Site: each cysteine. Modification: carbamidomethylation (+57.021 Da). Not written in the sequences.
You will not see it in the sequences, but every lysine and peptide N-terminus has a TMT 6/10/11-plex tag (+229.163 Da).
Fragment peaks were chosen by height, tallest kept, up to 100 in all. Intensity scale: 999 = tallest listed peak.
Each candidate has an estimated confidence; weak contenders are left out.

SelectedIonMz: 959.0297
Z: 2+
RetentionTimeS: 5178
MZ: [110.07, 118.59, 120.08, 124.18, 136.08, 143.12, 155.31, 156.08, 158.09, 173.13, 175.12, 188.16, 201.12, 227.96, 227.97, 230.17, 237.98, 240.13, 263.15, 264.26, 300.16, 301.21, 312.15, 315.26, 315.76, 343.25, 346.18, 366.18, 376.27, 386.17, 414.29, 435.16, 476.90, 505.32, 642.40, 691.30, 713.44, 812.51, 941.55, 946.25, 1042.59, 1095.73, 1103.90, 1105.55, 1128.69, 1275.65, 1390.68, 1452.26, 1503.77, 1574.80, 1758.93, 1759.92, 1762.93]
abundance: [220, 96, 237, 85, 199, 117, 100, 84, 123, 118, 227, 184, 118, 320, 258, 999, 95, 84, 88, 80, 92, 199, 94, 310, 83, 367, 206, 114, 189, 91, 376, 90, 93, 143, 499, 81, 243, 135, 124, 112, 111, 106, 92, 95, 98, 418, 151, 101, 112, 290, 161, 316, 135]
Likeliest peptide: IALDAVETVTLSENGR (prob. 0.99)
Formula: C79[13C]4H142N21[15N]O29 | Calculated monoisotopic mass: 1916.0418 Da | Error: +1.6 ppm | Explained intensity: 51% | Cleavages seen: 10 of 15 | Source protein: T-complex protein 1 subunit gamma (CCT3, P48605) | Position in protein: 177-192 | Organism: Drosophila melanogaster
Labelled peaks: 158.09 (y1-NH3) | 175.12 (y1) | 230.17 (whole tag) | 300.16 (int. ALD) | 315.26 (a1) | 343.25 (b1) | 346.18 (y3) | 414.29 (b2) | 642.40 (b4) | 713.44 (b5) | 812.51 (b6) | 941.55 (b7) | 1042.59 (b8) | 1105.55 (y10) | 1275.65 (y12) | 1390.68 (y13) | 1503.77 (y14) | 1574.80 (y15)

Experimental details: Sample organism: Drosophila melanogaster. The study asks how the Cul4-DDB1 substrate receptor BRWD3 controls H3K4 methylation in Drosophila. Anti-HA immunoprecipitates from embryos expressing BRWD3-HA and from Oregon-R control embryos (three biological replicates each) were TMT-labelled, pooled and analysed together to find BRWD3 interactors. Sample details: material: embryos; time: 18-24 h after egg laying; extract: anti-HA immunoprecipitation; mixed conditions: BRWD3-HA IP and Oregon-R control IP, 3 replicates each. The proteins underwent trypsin digestion. The instrument in this experiment was Orbitrap Fusion; ions were fragmented by HCD.